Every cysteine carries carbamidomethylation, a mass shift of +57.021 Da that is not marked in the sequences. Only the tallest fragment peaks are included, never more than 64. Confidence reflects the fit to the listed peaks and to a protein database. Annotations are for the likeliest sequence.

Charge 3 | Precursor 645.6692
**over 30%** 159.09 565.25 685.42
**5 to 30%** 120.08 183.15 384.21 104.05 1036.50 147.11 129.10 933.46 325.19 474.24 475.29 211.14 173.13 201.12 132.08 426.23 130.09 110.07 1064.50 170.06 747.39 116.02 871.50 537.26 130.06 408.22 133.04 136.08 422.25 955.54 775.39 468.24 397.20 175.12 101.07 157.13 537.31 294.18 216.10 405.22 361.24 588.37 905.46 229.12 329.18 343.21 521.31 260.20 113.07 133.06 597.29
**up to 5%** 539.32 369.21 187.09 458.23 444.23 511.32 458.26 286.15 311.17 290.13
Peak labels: 147.11 y1 +K | 260.20 y2 +L | 361.24 y3 +T | 475.29 y4 +N | 588.37 y5 +I | 685.42 y6 +P | 343.21 y6²⁺ | 871.50 y7 +W | 405.22 b3 +RFT | 565.25 b4 +C | 775.39 b6 +PL | 933.46 b8 +TG | 1064.50 b9 +M | 129.10 y1-H2O | 130.09 y1-NH3 | 458.26 y4-NH3 | 458.23 b8-H2O²⁺ | 537.26 a4 | 747.39 a6 | 905.46 a8 | 1036.50 a9 | 183.15 internal-PL-CO | 211.14 internal-PL | 216.10 internal-NT | 311.17 internal-INT-H2O | 325.19 internal-PIN | 329.18 internal-INT | 369.21 internal-PLTG | 426.23 internal-PINT | 539.32 internal-PINTL | 104.05 imm(M) | 120.08 imm(F) | 133.04 imm(C(cam)) | 159.09 imm(W)
First choice: RFTCPLTGMWPINTLK
Estimated confidence: 0.99
Mass error: -2.5 ppm
Intensity explained: 68%
Bonds covered: 11 of 15
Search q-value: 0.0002
From protein: Beta-2-glycoprotein 1 (Apoh, A6HK92)
Protein positions: 63-78
Species: Rattus norvegicus
Neutral mass: 1933.986 Da

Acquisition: The sample was sourced from Rattus norvegicus. Recorded for this sample: method: nanoLC-MS/MS, data-dependent acquisition, label-free. Digestion: trypsin.